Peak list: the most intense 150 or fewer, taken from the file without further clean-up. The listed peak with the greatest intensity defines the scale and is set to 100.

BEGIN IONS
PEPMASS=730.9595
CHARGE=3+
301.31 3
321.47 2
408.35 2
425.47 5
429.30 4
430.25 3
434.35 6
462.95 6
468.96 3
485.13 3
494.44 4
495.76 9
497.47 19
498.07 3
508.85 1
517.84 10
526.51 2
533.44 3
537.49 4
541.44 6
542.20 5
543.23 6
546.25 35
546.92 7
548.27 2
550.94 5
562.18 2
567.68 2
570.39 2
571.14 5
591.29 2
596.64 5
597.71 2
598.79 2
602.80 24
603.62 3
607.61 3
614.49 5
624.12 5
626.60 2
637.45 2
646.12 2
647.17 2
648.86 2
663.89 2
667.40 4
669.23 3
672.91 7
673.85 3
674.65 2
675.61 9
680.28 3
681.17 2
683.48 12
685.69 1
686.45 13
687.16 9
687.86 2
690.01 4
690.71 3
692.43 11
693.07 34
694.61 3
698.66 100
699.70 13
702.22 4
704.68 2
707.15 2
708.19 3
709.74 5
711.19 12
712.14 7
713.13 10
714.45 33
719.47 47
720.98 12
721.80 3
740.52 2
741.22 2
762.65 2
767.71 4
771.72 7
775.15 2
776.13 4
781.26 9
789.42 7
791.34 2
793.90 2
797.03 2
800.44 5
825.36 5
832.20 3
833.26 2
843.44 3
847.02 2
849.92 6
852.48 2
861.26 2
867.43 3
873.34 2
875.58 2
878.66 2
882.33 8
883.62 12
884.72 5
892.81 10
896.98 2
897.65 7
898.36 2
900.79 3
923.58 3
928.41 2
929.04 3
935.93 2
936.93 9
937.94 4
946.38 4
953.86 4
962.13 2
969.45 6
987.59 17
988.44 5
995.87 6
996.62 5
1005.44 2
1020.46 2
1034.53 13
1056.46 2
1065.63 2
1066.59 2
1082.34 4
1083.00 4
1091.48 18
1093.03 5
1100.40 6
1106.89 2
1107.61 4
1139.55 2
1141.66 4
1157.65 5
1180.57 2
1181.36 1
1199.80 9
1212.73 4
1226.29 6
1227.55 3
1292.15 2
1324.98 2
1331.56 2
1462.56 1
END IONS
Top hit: DGQQNANDGSIGS[Phospho]PM[Oxidation]QSSSSK
P(correct): 65%
Not ruled out: DGQQNANDGSIGSPM[Oxidation]QS[Phospho]SSSK [10%]; DGQQNANDGSIGSPM[Oxidation]QSS[Phospho]SSK [10%]; DGQQNANDGSIGSPM[Oxidation]QSSS[Phospho]SK [5%]
Positional isomers that this scan does not fully resolve.
Protein match: Transcriptional corepressor LEUNIG_HOMOLOG (LUH, O48847)
Organism: Arabidopsis thaliana
Annotation for the leading candidate:
301.31 b3
429.30 b4
497.47 y10-H3PO4^2
517.84 y9^2
543.23 b5
546.25 y10^2
602.80 y11^2
683.48 y14-H3PO4^2
698.66 parent-H3PO4^3
711.19 b14^2 or b7-NH3
867.43 y8
882.33 y17^2 or b9-H2O
883.62 b17-H2O^2 or b9-NH3
892.81 b17^2
936.93 y18-H2O^2
987.59 b10
988.44 b10 M+1
1034.53 y9
1091.48 y10
1157.65 b12

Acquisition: Species: Arabidopsis thaliana. Seedlings grown in liquid culture 10 d with 14N or 15N nitrogen; mixed 1:1 (treated/control); soluble proteins methanol/chloroform precipitated, trypsin digested, SCX fractionated, TiO2 phosphopeptide enrichment, LC-MS/MS on LTQ Orbitrap. Conditions of this sample: strain: Columbia-0; genotype: wild type; time: 10 d growth, 5 min treatment; medium: modified Murashige and Skoog liquid medium with 1% sucrose; extract: soluble fraction, phosphopeptides enriched by TiO2; fraction: SCX fraction 5. What were the spectra measured on? LTQ Orbitrap. Fragment masses are of low resolution, good to about 0.5 m/z.